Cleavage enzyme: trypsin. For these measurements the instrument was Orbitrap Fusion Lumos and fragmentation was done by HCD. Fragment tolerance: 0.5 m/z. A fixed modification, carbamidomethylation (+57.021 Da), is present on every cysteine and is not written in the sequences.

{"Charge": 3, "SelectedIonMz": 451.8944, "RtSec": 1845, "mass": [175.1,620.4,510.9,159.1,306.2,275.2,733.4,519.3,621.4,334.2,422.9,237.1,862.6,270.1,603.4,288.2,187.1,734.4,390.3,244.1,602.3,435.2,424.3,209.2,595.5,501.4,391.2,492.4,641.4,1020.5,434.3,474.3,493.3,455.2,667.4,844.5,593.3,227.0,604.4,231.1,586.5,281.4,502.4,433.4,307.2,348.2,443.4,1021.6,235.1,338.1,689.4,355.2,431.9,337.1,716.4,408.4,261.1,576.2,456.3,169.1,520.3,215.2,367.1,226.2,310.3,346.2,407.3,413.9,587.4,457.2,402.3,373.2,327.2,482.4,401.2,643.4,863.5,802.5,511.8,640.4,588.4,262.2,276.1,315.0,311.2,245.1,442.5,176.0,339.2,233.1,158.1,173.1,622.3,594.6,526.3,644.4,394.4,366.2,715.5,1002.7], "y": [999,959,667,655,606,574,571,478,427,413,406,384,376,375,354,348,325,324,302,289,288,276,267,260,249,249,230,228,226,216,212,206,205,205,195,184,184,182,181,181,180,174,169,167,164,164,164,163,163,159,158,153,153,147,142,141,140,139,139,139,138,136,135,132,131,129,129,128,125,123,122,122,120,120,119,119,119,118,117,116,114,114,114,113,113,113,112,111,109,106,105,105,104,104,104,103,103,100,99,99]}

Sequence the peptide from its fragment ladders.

The precursor at m/z 451.8944, charge 3+, has a neutral mass of 1352.661 Da.

y ladder from the C-terminus, baseline water + proton = 19.018:
y2 275.2: +256.2 = possibly K/Q + K/Q
y3 390.3: +115.1 = D
y4 519.3: +129.0 = E
y5 620.4: +101.1 = T
y6 733.4: +113.0 = L/I
y7 862.6: +129.2 = E
y9 1020.5: +157.9 = a gap, perhaps A + S, or G + T
What remains between the final y ion and the whole peptide (MH+)? 333.2 = a gap, perhaps F + W, or M(+15.99) + W

From these steps alone: (333.2 Da)(157.9 Da)ELTED(256.2 Da). Any L could be I.

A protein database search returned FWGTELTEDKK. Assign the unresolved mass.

FW accounts for the 333.2 gap (calc. 333.148).
GT accounts for the 157.9 gap (calc. 158.069).
KK accounts for the 256.2 gap (calc. 256.190).
Peptide mass: 1352.661 Da (calculated).

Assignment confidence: 0.99
Labelled peaks: 620.4 y5 | 510.9 y9^2+ | 159.1 imm(W) | 306.2 a2 | 275.2 y2 | 733.4 y6 | 519.3 y4 | 621.4 y5 isotope | 334.2 b2 | 862.6 y7 | 288.2 y7^3+ | 390.3 y3 | 1020.5 y9 | 1021.6 y9 isotope | 431.9 y7^2+ | 520.3 y4 isotope | 373.2 b3-H2O or y3-NH3 | 482.4 y8^2+ | 863.5 y7 isotope